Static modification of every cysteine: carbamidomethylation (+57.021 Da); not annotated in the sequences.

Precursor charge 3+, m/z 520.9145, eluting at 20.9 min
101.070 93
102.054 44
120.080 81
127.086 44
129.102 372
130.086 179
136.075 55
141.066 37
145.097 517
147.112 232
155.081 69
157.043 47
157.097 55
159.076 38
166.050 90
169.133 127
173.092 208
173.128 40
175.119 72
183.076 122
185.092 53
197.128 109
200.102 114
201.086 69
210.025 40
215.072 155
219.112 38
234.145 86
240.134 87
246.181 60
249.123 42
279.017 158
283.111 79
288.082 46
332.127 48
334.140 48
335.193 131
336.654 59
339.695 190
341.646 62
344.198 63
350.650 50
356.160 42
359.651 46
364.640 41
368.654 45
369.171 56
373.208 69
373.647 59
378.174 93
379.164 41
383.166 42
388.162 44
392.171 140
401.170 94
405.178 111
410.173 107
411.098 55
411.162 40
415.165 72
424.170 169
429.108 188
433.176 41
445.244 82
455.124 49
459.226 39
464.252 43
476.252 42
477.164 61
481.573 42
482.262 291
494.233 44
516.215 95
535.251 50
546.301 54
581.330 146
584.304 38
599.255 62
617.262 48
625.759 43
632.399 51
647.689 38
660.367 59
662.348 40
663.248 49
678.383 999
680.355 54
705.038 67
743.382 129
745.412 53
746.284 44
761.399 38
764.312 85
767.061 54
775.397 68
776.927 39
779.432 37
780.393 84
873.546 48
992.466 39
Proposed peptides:
1. EKM[+15.9949]EM[+15.9949]TTPVFTSK, probability 99%
Modified residues: oxidation on M3 and oxidation on M5 | Monoisotopic mass: 1559.7211 Da | Share of listed intensity explained: 38% | Source protein: Heme-binding-like protein At3g10130, chloroplastic (KIW84_031328, A0A9D4XRL3) | Neutral mass: 1559.722 Da
Marked peaks:
102.05: a_1
120.08: F immonium
129.10: y_1-H2O
130.09: y_1-NH3
147.11: y_1
234.15: y_2
240.13: b_2-H2O
332.13: b_5-H2O++
335.19: y_3
339.70: y_6++
344.20: internal-PVF
405.18: b_3
433.18: b_7-H2O++
445.24: internal-TPVF
464.25: y_4-H2O
482.26: y_4
516.22: b_4-H2O
581.33: y_5
617.26: b_5-CH4SO
660.37: y_6-H2O
663.25: b_5-H2O
678.38: y_6
779.43: y_7

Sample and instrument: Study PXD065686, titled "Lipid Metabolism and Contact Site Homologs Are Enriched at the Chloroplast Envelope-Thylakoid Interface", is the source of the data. The analysed material came from Lathyrus oleraceus. The sample: material: chloroplast membrane fraction; extract: sucrose gradient membrane fraction, in-gel tryptic digest. For digestion, trypsin was used. The instrument used was Orbitrap Eclipse.